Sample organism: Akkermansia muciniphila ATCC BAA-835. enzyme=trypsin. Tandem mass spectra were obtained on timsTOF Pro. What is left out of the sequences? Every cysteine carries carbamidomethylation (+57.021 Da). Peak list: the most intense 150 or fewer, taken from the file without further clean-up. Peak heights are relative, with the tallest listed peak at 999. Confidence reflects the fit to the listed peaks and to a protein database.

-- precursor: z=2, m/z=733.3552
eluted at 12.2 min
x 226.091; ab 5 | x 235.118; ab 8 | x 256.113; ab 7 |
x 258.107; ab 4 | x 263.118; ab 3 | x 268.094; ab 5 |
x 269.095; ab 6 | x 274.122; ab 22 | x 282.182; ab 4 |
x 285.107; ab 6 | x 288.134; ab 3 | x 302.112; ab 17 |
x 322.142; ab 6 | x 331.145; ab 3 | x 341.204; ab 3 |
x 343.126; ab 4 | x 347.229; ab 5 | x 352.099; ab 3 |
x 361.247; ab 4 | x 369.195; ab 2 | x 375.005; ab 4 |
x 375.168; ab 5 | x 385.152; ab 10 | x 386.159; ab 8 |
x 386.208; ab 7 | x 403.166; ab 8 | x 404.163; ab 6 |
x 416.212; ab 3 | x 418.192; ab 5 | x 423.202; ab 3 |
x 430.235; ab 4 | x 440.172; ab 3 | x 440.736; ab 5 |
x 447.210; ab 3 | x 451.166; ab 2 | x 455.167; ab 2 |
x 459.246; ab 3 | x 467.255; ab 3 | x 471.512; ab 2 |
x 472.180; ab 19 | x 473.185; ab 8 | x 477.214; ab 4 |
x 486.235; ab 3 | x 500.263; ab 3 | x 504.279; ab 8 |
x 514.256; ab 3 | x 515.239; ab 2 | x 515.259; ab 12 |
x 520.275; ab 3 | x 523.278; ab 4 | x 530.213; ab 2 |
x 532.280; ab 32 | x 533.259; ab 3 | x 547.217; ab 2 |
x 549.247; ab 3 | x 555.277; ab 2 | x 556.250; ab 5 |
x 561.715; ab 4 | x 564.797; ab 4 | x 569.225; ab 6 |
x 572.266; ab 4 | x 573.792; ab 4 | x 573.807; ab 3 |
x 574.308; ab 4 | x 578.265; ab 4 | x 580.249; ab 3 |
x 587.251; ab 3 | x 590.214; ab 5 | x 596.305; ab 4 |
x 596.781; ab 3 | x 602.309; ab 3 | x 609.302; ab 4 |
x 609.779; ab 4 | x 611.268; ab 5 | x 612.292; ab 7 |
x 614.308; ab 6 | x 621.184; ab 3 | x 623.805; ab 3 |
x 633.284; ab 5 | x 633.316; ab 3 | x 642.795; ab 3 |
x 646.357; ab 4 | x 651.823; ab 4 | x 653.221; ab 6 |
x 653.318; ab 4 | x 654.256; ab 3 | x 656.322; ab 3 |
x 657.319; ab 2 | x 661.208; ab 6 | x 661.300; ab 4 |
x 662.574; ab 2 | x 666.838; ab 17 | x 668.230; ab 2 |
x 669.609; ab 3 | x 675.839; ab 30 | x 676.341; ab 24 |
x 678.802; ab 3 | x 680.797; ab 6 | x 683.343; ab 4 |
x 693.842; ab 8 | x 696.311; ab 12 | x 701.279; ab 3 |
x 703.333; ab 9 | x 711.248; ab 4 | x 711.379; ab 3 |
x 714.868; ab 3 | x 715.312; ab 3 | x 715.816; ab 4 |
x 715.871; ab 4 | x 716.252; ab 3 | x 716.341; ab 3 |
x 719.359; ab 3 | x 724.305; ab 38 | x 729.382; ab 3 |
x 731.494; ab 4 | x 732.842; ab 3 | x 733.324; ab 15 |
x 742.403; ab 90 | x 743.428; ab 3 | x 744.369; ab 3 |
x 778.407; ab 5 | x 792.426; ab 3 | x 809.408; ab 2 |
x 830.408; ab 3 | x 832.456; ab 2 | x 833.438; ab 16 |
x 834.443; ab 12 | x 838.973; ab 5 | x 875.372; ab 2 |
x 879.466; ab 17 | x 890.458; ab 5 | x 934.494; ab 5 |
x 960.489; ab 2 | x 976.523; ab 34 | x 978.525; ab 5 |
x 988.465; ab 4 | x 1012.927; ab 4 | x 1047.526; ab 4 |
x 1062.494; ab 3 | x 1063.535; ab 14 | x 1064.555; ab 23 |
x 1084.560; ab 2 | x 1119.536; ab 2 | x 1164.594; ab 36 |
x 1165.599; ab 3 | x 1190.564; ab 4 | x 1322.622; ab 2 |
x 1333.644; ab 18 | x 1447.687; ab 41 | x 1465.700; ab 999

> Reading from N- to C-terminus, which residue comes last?
Lysine (K).

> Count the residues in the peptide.
12 amino acid residues.

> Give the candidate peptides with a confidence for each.
DWTSPHPLQQEK [0.99]

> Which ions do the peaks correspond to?
274.12 a2, 302.11 b2, 375.17 a3, 385.15 b3-H2O, 386.21 y3-H2O, 403.17 b3, 467.26 internal PLQQ, 472.18 b4-H2O, 473.19 b4-H2O isotope, 514.26 y4-H2O, 515.24 y4-NH3, 523.28 y9-H2O^2+, 532.28 y4, 569.23 b5-H2O, 573.79 y10-H2O^2+, 587.25 b5, 666.84 y11-H2O^2+, 675.84 y11^2+, 676.34 y11^2+ isotope, 696.31 a6, 724.31 b6, 742.40 y6, 879.47 y7, 976.52 y8, 1062.49 b9, 1063.54 y9, 1164.59 y10, 1165.60 y10 isotope, 1190.56 b10, 1333.64 y11-NH3, 1465.70 precursor

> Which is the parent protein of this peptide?
beta-N-acetylhexosaminidase (Amuc_1924, B2UNM1), residues 24 to 35.

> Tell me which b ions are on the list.
b2, b3, b5, b6, b9 and b10.

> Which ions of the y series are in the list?
y4, y6, y7, y8, y9, y10 and y11.